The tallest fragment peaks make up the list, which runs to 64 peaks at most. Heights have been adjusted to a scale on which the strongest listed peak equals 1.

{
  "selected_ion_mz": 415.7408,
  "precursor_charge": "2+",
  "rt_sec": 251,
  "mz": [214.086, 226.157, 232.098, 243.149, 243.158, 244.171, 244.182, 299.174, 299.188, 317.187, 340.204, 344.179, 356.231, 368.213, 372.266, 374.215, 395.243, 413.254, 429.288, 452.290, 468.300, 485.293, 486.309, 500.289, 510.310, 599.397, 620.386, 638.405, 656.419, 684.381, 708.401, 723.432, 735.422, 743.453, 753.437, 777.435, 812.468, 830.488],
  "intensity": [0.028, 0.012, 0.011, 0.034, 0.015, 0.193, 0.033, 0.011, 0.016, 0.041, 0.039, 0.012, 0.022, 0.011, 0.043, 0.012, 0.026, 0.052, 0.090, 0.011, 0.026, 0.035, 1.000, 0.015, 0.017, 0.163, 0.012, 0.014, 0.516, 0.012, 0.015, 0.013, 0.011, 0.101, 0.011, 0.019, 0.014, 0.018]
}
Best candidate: SSGIGGKPK (prob. 99%)
Calculated monoisotopic mass: 829.4658 Da; Precursor mass error: +1.5 ppm; Matched intensity: 83%; Bonds covered: 8 of 8; Precursor neutral mass: 829.467 Da
Ion assignments: 486.309 y5+; 656.419 y7+; 244.171 y2+; 599.397 y6+; 743.453 y8+; 429.288 y4+; 372.266 y3+; 340.204 int GGKP; 243.149 int GGK; 214.086 b3-H2O+; 830.488 parent+; 226.157 y2-H2O+; 684.381 b8+; 232.098 b3+

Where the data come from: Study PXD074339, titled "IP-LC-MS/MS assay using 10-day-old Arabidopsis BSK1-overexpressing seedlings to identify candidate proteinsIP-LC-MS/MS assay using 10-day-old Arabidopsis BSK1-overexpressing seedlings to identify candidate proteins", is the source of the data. Species of origin: Arabidopsis thaliana. The sample: material: seedlings; time: 10 days; extract: anti-GFP immunoprecipitation. Digestion enzyme: trypsin. Instrument: timsTOF Pro, CID.